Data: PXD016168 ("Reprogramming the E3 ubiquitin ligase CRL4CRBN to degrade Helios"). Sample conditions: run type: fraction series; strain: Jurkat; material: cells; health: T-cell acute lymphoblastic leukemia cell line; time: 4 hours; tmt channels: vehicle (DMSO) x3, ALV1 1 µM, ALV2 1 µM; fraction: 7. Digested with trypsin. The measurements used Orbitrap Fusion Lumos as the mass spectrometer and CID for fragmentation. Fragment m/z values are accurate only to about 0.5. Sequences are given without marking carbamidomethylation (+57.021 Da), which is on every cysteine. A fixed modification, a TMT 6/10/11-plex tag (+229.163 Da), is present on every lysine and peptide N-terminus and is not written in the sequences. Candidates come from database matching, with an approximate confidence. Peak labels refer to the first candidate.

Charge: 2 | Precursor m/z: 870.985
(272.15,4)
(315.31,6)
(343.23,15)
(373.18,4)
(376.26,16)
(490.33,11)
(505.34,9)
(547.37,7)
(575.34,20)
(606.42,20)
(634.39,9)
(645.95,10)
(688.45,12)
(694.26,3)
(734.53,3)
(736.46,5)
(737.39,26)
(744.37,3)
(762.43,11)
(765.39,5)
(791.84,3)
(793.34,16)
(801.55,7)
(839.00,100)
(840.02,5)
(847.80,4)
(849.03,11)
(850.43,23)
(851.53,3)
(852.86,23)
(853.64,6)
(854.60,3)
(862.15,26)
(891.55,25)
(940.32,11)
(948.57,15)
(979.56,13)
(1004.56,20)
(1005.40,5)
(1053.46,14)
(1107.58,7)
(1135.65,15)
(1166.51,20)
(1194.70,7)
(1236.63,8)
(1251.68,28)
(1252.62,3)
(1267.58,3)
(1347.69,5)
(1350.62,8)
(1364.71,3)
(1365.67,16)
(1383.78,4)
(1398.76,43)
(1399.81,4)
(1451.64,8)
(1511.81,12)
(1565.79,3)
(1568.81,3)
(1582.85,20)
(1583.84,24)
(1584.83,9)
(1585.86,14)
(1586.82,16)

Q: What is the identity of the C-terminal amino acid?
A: Residue: lysine (K).

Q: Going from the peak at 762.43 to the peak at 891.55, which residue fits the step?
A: With a residue mass of 129.04, glutamate (E) matches the gap of 129.12.

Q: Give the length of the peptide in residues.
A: 11 amino acid residues.

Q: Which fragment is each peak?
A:
| m/z | ion |
|---|---|
| 315.31 | a1 |
| 343.23 | b1 |
| 376.26 | y1 |
| 490.33 | b2 |
| 505.34 | y2 |
| 547.37 | b3 |
| 606.42 | y3 |
| 634.39 | b4 |
| 734.53 | a5 |
| 737.39 | y4 |
| 744.37 | b5-H2O |
| 762.43 | b5 |
| 850.43 | y5 |
| 851.53 | y5 iso1 |
| 862.15 | precursor-H2O^2+ |
| 891.55 | b6 |
| 979.56 | y6 |
| 1004.56 | b7 |
| 1005.40 | b7 iso1 |
| 1135.65 | b8 |
| 1194.70 | y8 |
| 1236.63 | b9 |
| 1251.68 | y9 |
| 1252.62 | y9 iso1 |
| 1347.69 | b10-H2O |
| 1365.67 | b10 |
| 1398.76 | y10 |
| 1399.81 | y10 iso1 |

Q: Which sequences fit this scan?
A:
1) LFGSQEIMTEK (99%)

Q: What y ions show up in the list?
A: y1, y2, y3, y4, y5, y6, y8, y9 and y10.

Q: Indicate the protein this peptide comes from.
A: Histone acetyltransferase KAT6A (KAT6A, Q92794), residues 470 to 480.

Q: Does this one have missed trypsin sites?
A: It has none.

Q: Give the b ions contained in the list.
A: b1, b2, b3, b4, b5, b6, b7, b8, b9 and b10.